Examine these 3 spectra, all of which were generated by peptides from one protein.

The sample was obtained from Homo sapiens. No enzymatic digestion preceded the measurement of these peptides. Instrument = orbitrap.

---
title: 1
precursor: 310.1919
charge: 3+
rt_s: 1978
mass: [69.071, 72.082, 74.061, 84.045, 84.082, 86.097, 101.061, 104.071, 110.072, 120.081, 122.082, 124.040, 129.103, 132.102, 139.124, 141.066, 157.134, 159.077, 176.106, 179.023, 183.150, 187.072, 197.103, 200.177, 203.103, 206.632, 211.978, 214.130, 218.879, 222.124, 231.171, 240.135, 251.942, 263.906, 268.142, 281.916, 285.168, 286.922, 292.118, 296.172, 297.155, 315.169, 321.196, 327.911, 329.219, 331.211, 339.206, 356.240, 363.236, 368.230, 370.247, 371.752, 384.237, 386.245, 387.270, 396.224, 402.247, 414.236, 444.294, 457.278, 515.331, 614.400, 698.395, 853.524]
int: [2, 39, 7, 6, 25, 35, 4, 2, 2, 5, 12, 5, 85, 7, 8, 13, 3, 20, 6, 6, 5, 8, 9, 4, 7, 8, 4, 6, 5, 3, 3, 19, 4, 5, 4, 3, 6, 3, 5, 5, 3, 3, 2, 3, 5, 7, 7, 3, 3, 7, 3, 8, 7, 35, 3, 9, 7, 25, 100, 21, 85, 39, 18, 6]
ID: GEKVAGRVI
P(correct): 0.99
Annotated peaks:
- y_4, 444.29
- y_5, 515.33
- imm V, 72.08
- y_6, 614.40
- imm L/I, 86.10
- b_4, 414.24
- imm K-NH3, 84.08
- a_2, 159.08
- b_7, 698.40
- b_4-H2O, 396.22
- b_2, 187.07
- y_7²⁺, 371.75
- internal VAGR, 384.24
- y_1, 132.10
- imm E-H2O, 84.05
- y_8-H2O, 853.52
- internal AGR, 285.17
- internal GR, 214.13
- y_7-NH3²⁺, 363.24
- b_3-H2O, 297.16
- y_3, 387.27
- b_3, 315.17
- y_2, 231.17
- y_3-NH3, 370.25

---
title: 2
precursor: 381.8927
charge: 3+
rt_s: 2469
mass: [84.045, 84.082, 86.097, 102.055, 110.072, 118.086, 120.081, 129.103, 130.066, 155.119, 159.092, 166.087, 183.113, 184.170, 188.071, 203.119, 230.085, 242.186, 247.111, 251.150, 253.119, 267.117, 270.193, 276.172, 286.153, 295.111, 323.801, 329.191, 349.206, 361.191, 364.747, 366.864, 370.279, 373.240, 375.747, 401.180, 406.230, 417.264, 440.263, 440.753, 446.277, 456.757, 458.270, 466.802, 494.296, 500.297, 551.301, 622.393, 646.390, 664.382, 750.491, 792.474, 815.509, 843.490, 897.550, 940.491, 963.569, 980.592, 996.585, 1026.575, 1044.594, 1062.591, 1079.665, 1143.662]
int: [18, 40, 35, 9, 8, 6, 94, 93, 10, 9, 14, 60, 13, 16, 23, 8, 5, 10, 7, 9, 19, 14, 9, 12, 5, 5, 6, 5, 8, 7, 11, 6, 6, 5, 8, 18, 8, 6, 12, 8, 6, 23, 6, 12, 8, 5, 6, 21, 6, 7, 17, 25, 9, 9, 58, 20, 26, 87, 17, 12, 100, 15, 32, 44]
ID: VM(+15.99)FKKIKSF
P(correct): 0.99
Annotated peaks:
- y_8, 1044.59
- imm F, 120.08
- y_8-CH4SO, 980.59
- y_1, 166.09
- y_7, 897.55
- precursor, 1143.66
- imm K-NH3, 84.08
- imm L/I, 86.10
- y_5, 622.39
- y_2, 253.12
- y_6, 750.49
- b_2-CH4SO, 183.11
- y_8-H2O, 1026.58
- y_6²⁺, 375.75
- y_4, 494.30
- b_2, 247.11
- internal M(+15.99)FKK, 551.30
- internal KKI, 370.28
- b_7²⁺, 446.28

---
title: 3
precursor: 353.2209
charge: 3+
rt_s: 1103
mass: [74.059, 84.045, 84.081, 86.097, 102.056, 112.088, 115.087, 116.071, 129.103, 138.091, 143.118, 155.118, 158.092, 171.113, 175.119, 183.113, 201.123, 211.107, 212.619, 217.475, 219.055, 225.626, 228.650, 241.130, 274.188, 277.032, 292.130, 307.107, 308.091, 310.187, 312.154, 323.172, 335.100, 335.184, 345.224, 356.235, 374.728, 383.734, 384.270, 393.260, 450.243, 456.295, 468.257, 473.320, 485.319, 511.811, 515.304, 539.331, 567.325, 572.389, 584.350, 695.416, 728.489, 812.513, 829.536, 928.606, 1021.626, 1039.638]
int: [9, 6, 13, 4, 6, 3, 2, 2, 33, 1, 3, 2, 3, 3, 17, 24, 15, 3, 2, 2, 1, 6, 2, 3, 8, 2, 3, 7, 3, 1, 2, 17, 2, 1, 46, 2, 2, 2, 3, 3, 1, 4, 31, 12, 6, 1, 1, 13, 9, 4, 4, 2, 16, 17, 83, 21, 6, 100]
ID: EVTRVKAVR
P(correct): 0.99
Annotated peaks:
- y_7, 829.54
- y_3, 345.22
- b_4-H2O, 468.26
- y_8, 928.61
- y_1, 175.12
- y_7-NH3, 812.51
- y_6, 728.49
- a_2, 201.12
- imm K-NH3, 84.08
- y_4, 473.32
- b_5-H2O, 567.33
- imm T, 74.06
- y_2, 274.19
- internal TRVK, 485.32
- a_1, 102.06
- imm E-H2O, 84.05
- y_5, 572.39
- y_4-NH3, 456.30
- imm R-NH3, 112.09
- internal AV, 171.11
- internal RVK, 384.27
- internal AV-CO, 143.12
- y_1-NH3, 158.09
- b_2-H2O, 211.11
- y_6-NH3²⁺, 356.24
- b_3-H2O, 312.15
- b_7-H2O²⁺, 383.73
- b_6-H2O, 695.42
- y_4-NH3²⁺, 228.65

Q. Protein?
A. Thioredoxin-interacting protein (TXNIP, Q9H3M7).

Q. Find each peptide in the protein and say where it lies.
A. VMFKKIKSF (2-10), GEKVAGRVI (24-32), EVTRVKAVR (37-45).

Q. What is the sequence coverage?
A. Of the 391 residues in the protein, the peptides cover 27, or 7%.